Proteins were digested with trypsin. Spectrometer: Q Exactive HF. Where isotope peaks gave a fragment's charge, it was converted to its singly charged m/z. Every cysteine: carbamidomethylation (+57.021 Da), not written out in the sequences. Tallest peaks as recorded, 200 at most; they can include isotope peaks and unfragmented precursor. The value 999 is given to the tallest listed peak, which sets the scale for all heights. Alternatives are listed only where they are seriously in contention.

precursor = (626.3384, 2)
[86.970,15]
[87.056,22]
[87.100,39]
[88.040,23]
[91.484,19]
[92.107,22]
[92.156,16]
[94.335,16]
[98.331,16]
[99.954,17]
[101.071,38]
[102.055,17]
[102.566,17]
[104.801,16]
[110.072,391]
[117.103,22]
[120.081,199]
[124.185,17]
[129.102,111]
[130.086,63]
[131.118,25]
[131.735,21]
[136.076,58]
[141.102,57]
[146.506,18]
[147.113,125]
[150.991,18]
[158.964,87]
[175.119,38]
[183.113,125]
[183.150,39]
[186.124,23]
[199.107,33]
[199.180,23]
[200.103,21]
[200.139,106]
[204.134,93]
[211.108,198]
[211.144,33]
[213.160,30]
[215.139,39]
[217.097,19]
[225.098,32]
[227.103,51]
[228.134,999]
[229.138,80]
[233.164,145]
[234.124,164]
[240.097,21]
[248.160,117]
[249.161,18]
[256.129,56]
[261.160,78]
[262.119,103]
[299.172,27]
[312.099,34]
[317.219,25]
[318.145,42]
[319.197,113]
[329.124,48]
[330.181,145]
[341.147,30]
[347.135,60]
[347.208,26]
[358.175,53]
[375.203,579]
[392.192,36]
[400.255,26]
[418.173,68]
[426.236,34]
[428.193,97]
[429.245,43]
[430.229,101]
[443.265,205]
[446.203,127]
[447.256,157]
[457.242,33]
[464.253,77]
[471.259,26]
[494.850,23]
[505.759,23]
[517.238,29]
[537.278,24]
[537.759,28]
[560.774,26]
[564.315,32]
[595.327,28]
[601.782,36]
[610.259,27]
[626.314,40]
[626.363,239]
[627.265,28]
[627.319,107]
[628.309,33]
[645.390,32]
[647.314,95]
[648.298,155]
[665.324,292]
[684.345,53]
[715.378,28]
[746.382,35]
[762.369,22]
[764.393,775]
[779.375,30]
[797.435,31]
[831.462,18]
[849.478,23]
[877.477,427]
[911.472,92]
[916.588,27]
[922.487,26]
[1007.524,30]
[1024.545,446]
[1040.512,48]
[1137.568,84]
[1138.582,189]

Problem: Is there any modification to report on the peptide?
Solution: Yes - dioxidation on W6.

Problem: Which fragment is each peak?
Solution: 147.113 is y1, 248.160 is y2, 319.197 is y3, 447.256 is y4, 665.324 is y5, 764.393 is y6, 877.477 is y7, 1024.545 is y8, 1138.582 is y9, 228.134 is b2, 375.203 is b3, 129.102 is y1-H2O, 130.086 is y1-NH3, 429.245 is y4-H2O, 430.229 is y4-NH3, 647.314 is y5-H2O, 648.298 is y5-NH3, 746.382 is y6-H2O, 1007.524 is y8-NH3, 211.108 is b2-NH3, 358.175 is b3-NH3, 471.259 is b4-NH3, 200.139 is a2, 347.208 is a3, 200.103 is internal QA, 213.160 is internal IV, 233.164 is internal FI-CO, 234.124 is internal NF-CO, 261.160 is internal FI, 262.119 is internal NF, 318.145 is internal VW[+31.9898], 347.135 is internal W[+31.9898]Q, 418.173 is internal W[+31.9898]QA, 446.203 is internal VW[+31.9898]Q, 517.238 is internal VW[+31.9898]QA, 87.056 is imm(N), 101.071 is imm(Q), 120.081 is imm(F), 229.138 is b2 iso1, 249.161 is y2 iso1

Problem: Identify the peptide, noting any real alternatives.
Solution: INFIVW[+31.9898]QATK 90%

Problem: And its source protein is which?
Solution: Uncharacterized protein (NCAV_0122, A0A2K5ANV6), residues 111 to 120.

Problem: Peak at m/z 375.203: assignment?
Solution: The annotation at m/z 375.203 is b3, which stands for the first 3 residues (INF), charge 1+.

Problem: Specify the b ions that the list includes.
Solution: b2 and b3.